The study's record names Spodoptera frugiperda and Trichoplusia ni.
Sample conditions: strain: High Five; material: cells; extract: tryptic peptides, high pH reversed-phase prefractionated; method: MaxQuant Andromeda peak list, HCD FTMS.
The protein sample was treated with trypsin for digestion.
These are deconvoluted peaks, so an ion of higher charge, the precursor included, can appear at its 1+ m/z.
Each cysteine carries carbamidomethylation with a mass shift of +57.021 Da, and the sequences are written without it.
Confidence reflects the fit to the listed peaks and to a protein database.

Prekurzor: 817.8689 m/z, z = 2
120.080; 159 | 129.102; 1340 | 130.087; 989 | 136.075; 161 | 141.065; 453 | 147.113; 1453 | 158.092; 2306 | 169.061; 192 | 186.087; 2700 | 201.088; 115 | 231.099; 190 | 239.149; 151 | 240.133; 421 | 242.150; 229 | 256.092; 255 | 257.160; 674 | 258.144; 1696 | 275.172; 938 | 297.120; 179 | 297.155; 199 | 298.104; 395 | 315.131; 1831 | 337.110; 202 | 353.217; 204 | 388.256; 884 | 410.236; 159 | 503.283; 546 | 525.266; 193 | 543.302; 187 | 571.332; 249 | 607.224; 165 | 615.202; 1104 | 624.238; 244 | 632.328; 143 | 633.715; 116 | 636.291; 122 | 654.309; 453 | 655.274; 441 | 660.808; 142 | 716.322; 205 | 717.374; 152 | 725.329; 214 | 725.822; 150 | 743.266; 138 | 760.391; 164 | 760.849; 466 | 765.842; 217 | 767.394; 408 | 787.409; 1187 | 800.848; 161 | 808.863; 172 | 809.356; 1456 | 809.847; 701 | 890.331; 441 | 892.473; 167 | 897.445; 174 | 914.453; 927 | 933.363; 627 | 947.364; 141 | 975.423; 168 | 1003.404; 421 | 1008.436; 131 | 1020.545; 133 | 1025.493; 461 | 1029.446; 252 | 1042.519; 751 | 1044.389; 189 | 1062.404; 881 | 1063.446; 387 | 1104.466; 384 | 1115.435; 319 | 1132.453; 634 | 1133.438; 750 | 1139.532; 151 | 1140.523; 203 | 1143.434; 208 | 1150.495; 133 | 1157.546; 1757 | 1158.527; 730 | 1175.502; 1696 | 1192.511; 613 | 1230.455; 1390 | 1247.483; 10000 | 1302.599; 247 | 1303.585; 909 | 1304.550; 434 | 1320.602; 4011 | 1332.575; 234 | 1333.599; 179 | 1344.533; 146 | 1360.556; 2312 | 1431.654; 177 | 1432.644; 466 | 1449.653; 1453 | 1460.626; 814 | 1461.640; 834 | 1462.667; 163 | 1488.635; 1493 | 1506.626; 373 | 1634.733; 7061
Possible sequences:
#1 NAEYDQFLEDLQK and a sodium ion in place of a proton (+21.982 Da), position not fixed by the fragments, probability 0.90
Peak identities: y1 (147.113); y2 (275.172); y3 (388.256); y4 (503.283); y5 (632.328); y7 (892.473); y8 (1020.545); y9 (1157.546); y10 (1320.602); y10^2 (660.808); y11 (1449.653); y11^2 (725.329); y12^2 (760.849); b2 (186.087); b3 (315.131); b5 (615.202); b6 (743.266); b7 (890.331); b8 (1003.404); b9 (1132.453); b10 (1247.483); b11 (1360.556); b12 (1488.635); y1-18 (129.102); y1-17 (130.087); y2-18 (257.160); y2-17 (258.144); y9-18 (1139.532); y9-17 (1140.523); y10-18 (1302.599); y10-17 (1303.585); y11-18 (1431.654); y11-18^2 (716.322); b2-17 (169.061); b3-18 (297.120); b3-17 (298.104); b9-17 (1115.435); b10-17 (1230.455); a2 (158.092); a8 (975.423); a9 (1104.466); a11 (1332.575); a12 (1460.626); parent-18^2 (808.863); parent-17^2 (809.356); parent (1634.733); internal AE (201.088); internal LQ (242.150); imm F (120.080); imm Y (136.075); a12 iso1 (1461.640)